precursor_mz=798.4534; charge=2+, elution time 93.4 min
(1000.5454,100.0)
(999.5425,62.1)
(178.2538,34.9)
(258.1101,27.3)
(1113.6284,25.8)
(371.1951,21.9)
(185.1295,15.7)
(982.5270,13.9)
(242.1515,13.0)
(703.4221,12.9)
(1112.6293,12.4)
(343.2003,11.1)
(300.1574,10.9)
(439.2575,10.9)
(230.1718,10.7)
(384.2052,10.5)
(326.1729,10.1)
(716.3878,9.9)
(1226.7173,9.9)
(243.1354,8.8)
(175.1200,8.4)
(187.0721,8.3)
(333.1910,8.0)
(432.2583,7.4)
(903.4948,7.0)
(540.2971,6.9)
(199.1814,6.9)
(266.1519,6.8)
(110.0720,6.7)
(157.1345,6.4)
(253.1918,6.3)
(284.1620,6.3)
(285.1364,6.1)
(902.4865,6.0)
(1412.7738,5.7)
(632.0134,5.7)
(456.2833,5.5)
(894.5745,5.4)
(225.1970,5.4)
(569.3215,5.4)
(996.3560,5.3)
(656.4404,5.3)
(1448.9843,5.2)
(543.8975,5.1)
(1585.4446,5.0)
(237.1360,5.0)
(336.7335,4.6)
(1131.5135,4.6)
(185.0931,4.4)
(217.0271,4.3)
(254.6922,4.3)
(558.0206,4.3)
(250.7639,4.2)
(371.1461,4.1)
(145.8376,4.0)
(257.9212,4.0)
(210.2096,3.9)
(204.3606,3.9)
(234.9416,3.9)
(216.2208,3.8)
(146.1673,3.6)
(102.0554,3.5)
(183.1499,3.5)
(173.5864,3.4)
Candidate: IAGELLPSVFHVSAR - high
Chemical formula: C73H118N20O20
Error: +5.7 ppm
Matched intensity: 39%
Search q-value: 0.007
Protein: Pyruvate:ferredoxin oxidoreductase (Dhaf_0054, B8FY18)
Location: 99-113
Organism: Desulfitobacterium hafniense
Precursor neutral mass: 1594.892 Da
Residues whose order the peaks leave open: I1-A2, S8-V9, S13-A14
Annotated peaks: y1 (175.12), y3 (333.19), y4 (432.26), y5 (569.32), y6 (716.39), y8 (902.49), y9 (999.54), y10 (1112.63), b2 (185.13), b3 (242.15), b4 (371.20), a2 (157.13), a4 (343.20), int AGE (258.11), int PSV-H2O (266.15), int PSV (284.16), int GEL (300.16), int VFH (384.21), imm(E) (102.06), imm(H) (110.07)

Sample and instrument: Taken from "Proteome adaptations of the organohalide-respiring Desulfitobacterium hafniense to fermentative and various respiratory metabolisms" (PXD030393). The sample was taken from Desulfitobacterium hafniense DCB-2. Experimental condition: strain: DCB-2; material: cells; extract: OFF-Gel peptide fraction; fraction: 09. Protein digestion was performed with trypsin. Run on Orbitrap Fusion Lumos, fragmented with HCD.